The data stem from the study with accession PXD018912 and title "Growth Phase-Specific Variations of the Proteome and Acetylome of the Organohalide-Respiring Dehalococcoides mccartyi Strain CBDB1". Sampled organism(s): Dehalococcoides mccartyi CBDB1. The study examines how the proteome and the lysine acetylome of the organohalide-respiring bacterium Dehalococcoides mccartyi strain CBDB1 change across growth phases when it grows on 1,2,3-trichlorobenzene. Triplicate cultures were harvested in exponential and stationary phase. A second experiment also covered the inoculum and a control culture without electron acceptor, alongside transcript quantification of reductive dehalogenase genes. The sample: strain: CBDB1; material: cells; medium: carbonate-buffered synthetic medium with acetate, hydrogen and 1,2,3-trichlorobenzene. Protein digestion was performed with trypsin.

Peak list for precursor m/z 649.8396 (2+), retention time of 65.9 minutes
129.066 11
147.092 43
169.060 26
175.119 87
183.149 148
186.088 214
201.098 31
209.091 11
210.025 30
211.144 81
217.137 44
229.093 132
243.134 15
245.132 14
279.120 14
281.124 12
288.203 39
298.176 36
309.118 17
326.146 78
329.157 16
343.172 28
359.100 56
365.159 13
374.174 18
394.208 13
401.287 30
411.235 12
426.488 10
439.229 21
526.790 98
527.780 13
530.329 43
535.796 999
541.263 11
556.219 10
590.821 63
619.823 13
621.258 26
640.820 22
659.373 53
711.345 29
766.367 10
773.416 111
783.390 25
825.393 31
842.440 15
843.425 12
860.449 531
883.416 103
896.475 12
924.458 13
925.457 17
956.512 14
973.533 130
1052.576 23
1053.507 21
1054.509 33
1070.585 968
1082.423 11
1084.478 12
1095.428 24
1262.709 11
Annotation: {"y1+ +R": 175.12, "y2+ +I": 288.20, "y3+ +L": 401.29, "y4+ +E": 530.33, "y5+ +E": 659.37, "y6+ +N": 773.42, "y7+ +S": 860.45, "y8+ +L": 973.53, "y9+ +P": 1070.59, "y9++": 535.80, "b2+ +[Carbamyl]-GQ": 229.09, "b3+ +P": 326.15, "b4+ +L": 439.23, "y7-H2O+": 842.44, "y7-NH3+": 843.43, "y8-NH3+": 956.51, "y9-H2O+": 1052.58, "y9-H2O++": 526.79, "y10-H2O++": 590.82, "b3-NH3+": 309.12, "a2+": 201.10, "a4+": 411.24, "internal-PL-CO": 183.15, "internal-PL": 211.14, "internal-EL": 243.13, "internal-PLS": 298.18, "internal-PLSNE": 541.26}
Proposed peptides: {"[Carbamyl]-GQPLSNEELIR": "85%", "something unlisted": "15%"}
Modified residues: carbamylation on the N-terminus
Molecular formula: C54H91N17O20
Explained intensity: 79%
Bond coverage: 9 of 10
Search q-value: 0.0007
Source protein: Rubrerythrin diiron-binding domain-containing protein (cbdbA113, A0A916KLN1)
Organism: Dehalococcoides mccartyi
Precursor neutral mass: 1297.665 Da
Residues the ladder does not order: G1-Q2